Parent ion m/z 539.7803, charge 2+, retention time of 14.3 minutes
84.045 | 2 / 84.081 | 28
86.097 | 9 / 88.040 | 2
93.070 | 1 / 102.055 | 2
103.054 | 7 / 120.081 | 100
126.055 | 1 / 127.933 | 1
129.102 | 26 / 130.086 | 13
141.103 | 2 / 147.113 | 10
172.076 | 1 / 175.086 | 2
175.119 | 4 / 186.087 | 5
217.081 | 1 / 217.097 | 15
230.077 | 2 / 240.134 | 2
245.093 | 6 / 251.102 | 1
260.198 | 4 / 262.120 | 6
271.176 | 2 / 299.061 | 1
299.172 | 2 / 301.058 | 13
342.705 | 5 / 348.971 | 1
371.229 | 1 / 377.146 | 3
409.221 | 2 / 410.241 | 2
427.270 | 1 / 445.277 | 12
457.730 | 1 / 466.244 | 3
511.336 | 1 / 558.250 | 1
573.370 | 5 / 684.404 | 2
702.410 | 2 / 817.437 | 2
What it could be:
1. FNDEKGQLK: very strong
Mods: none
Calculated monoisotopic mass: 1077.5455 Da
Mass error: +0.5 ppm
Bond coverage: 7 of 8
Protein match: ATP-dependent Clp protease ATP-binding subunit ClpX (clpX, A0A0B6AP09)
Taxon: Priestia megaterium
Stretches of unproven order: G6-Q7
Annotation: 120.08 -> imm(F), 84.08 -> imm(K-NH3), 129.10 -> y1-H2O, 130.09 -> y1-NH3, 445.28 -> y4, 147.11 -> y1, 86.10 -> imm(L/I), 245.09 -> b2-NH3, 262.12 -> b2, 186.09 -> int GQ, 573.37 -> y5, 342.71 -> y6-H2O 2+, 260.20 -> y2, 466.24 -> y8 2+, 377.15 -> b3, 230.08 -> int ND, 702.41 -> y6, 817.44 -> y7, 102.06 -> imm(E), 84.05 -> imm(E-H2O), 409.22 -> y7 2+, 684.40 -> y6-H2O, 88.04 -> imm(D), 299.17 -> int GQL, 371.23 -> y3-NH3, 457.73 -> b8-H2O 2+

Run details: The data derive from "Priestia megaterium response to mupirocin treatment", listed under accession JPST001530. Sample source (organism): Priestia megaterium NBRC 15308 = ATCC 14581. Recorded for this sample: strain: NBRC 15308 (ATCC 14581). Enzymatic digestion was performed using trypsin. Measured on Q Exactive.